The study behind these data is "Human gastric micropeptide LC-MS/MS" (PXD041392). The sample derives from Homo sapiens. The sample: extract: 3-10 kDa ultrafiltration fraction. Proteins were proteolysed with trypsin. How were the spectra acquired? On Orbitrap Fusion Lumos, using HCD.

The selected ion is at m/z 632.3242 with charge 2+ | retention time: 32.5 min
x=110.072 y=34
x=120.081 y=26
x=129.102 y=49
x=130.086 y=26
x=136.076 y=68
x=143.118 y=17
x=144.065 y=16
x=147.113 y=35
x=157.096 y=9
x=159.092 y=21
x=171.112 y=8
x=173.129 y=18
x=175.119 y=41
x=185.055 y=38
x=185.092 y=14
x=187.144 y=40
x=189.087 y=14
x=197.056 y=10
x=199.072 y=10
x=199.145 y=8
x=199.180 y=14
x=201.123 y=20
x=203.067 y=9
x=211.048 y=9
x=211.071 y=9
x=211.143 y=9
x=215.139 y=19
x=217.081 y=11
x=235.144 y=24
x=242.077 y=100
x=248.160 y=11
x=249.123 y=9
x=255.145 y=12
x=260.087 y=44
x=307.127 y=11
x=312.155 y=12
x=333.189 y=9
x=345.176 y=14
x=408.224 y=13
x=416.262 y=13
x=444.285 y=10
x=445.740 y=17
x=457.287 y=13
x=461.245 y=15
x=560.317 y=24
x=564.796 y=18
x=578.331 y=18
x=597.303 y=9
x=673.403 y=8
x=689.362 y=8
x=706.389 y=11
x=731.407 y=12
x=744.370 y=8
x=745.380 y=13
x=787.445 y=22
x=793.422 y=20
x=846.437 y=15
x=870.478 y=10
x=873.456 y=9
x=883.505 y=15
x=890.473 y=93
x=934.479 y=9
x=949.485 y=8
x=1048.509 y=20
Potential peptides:
1. DTLM[+15.9949]NLVQGTR (90%)
Monoisotopic mass: 1262.6289 Da; Precursor mass error: +3.9 ppm; Intensity explained: 15%; Backbone bonds with an ion: 8 of 10; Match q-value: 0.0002; Protein: Annexin A10 (ANXA10, Q9UJ72); Protein's organism: Homo sapiens; Observed mass: 1262.634 Da; Order not shown by the fragments: D1-T2, G9-T10
Annotation:
* 175.119 = y1
* 189.087 = a2
* 199.072 = b2-H2O
* 217.081 = b2
* 312.155 = b3-H2O
* 333.189 = y3
* 461.245 = y4
* 560.317 = y5
* 673.403 = y6
* 787.445 = y7
* 870.478 = y8-CH4SO
* 934.479 = y8
Likely co-fragmented peptide: DSGLPSQGLNFK (2+), giving y1 147.113, b2 203.067, b3 260.087, y3 408.224, y5 578.331, y6 706.389, y7 793.422, y8 890.473